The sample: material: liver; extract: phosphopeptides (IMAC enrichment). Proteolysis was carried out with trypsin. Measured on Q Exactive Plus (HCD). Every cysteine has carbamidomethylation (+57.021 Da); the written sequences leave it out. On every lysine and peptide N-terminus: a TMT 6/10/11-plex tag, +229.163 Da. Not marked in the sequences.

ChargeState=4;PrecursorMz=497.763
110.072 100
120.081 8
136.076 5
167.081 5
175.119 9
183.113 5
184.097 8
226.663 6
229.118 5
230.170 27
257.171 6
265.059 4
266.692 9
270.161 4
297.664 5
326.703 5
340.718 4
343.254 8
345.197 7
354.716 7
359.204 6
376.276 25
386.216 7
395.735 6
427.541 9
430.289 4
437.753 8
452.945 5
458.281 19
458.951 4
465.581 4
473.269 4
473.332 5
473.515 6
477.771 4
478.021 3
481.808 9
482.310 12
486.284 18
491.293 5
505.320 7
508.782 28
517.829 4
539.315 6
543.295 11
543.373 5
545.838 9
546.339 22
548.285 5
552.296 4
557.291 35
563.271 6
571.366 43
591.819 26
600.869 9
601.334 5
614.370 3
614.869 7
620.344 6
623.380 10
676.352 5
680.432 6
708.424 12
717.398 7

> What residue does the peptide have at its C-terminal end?
Arginine [R].

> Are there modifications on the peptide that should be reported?
Yes. To be listed: phosphorylation on S6.

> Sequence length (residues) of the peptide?
12 residues in total.

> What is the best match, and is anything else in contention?
DLLHPS(+79.97)PEEEKR
Estimated probability: 99%

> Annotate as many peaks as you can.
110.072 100 imm H
120.081 8 unknown
136.076 5 unknown
167.081 5 unknown
175.119 9 y1
183.113 5 unknown
184.097 8 unknown
226.663 6 unknown
229.118 5 unknown
230.170 27 intact tag
257.171 6 unknown
265.059 4 PS(+79.97) internal
266.692 9 y2²⁺
270.161 4 unknown
297.664 5 unknown
326.703 5 unknown
340.718 4 unknown
343.254 8 unknown
345.197 7 b1
354.716 7 b4²⁺
359.204 6 unknown
376.276 25 unknown
386.216 7 unknown
395.735 6 y4²⁺
427.541 9 y8³⁺
430.289 4 a2
437.753 8 b6-H3PO4²⁺
452.945 5 unknown
458.281 19 b2
458.951 4 unknown
465.581 4 unknown
473.269 4 precursor-H3PO4⁴⁺
473.332 5 unknown
473.515 6 unknown
477.771 4 unknown
478.021 3 unknown
481.808 9 unknown
482.310 12 unknown
486.284 18 b7-H3PO4²⁺
491.293 5 unknown
505.320 7 unknown
508.782 28 y6²⁺
517.829 4 unknown
539.315 6 unknown
543.295 11 y7-H3PO4²⁺
543.373 5 a3
545.838 9 unknown
546.339 22 unknown
548.285 5 unknown
552.296 4 unknown
557.291 35 unknown
563.271 6 unknown
571.366 43 b3
591.819 26 y8-H3PO4²⁺
600.869 9 unknown
601.334 5 unknown
614.370 3 unknown
614.869 7 unknown
620.344 6 unknown
623.380 10 unknown
676.352 5 unknown
680.432 6 a4
708.424 12 b4
717.398 7 unknown

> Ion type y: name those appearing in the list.
y1, y2, y4, y6 and y8.

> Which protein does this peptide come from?
Small ribosomal subunit protein eS27 (Rps27, Q6ZWU9), residues 6 to 17.

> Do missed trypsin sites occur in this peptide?
The count is 1, after K11.